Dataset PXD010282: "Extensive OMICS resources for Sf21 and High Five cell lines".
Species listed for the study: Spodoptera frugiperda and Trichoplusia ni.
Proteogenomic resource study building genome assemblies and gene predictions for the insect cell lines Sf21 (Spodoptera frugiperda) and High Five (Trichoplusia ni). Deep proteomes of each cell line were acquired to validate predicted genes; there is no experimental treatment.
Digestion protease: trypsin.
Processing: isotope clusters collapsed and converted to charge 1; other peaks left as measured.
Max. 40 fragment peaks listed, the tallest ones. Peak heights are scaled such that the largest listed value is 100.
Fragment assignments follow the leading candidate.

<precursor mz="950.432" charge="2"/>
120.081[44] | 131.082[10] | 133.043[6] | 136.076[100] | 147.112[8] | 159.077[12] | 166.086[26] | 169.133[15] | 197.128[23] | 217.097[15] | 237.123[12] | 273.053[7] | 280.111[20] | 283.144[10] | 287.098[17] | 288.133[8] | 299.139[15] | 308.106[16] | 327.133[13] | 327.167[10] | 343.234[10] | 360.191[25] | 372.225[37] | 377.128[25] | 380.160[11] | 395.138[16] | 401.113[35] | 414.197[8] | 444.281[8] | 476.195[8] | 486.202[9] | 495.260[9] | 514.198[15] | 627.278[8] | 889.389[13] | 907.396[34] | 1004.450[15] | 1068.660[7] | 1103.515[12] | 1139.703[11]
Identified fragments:
* 166.086 = y1
* 237.123 = y2
* 308.106 = b2
* 395.138 = b3
* 907.396 = b9
* 1004.450 = b10
* 1103.515 = b11
* 377.128 = b3-H2O
* 476.195 = b4-H2O
* 889.389 = b9-H2O
* 133.043 = a1
* 280.111 = a2
* 131.082 = internal-SA-CO
* 159.077 = internal-SA
* 169.133 = internal-PV-CO
* 197.128 = internal-PV
* 299.139 = internal-YY-CO
* 327.133 = internal-YY
* 327.167 = internal-PSAA
* 360.191 = internal-PVY
* 120.081 = imm(F)
* 136.076 = imm(Y)
Best hit: C(+57.02)FSVSPSAAPVYYFSAF
Confidence in the match: 90%
Mods: carbamidomethylation on C1
Intensity explained: 67%
Bonds covered: 7 of 16
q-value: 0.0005
Precursor neutral mass: 1898.849 Da